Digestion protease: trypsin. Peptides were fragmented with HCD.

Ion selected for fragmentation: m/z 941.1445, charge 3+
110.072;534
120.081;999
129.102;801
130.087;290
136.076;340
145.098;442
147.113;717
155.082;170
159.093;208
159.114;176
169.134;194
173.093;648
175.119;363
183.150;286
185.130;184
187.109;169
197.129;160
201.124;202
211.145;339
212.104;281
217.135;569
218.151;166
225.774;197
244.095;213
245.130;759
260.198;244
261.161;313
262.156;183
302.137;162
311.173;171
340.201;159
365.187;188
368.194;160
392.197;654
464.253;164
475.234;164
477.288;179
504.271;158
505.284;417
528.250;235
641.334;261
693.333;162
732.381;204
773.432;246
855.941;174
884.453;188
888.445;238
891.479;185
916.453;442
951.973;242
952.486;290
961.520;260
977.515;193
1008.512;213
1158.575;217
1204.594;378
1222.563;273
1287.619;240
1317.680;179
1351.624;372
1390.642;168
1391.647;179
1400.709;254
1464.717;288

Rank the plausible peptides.
- TAEPFFLLAGPNVIESEDHILYM[+15.9949]AK - 0.99

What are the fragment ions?
110.072 is imm H | 120.081 is imm F | 129.102 is y1-H2O+ | 130.087 is y1-NH3+ | 136.076 is imm Y | 145.098 is a2+ | 147.113 is y1+ | 155.082 is b2-H2O+ | 173.093 is b2+ | 185.130 is int(LA) | 201.124 is y2-NH3+ | 212.104 is int(PN) | 217.135 is int(PF-CO) | 218.151 is y2+ | 245.130 is int(PF) | 261.161 is int(FL) | 302.137 is b3+ | 311.173 is int(PNV) | 365.187 is y3+ | 368.194 is int(GPNV) | 392.197 is int(PFF) | 464.253 is y4-CH4SO+ | 505.284 is int(PFFL) | 528.250 is y4+ | 641.334 is y5+ | 693.333 is b6+ | 884.453 is y16-CH4SO++ | 891.479 is y7+ | 916.453 is y16++ | 951.973 is y17++ | 1008.512 is y18++ | 1287.619 is y11-CH4SO+ | 1351.624 is y11+ | 1400.709 is y12-CH4SO+ | 1464.717 is y12+

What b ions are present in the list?
b2, b3 and b6.

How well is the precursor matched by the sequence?
From the calculated m/z, 941.1421, an error of +2.6 ppm follows.

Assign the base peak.
The ion imm F accounts for m/z 120.081: the immonium ion of phenylalanine.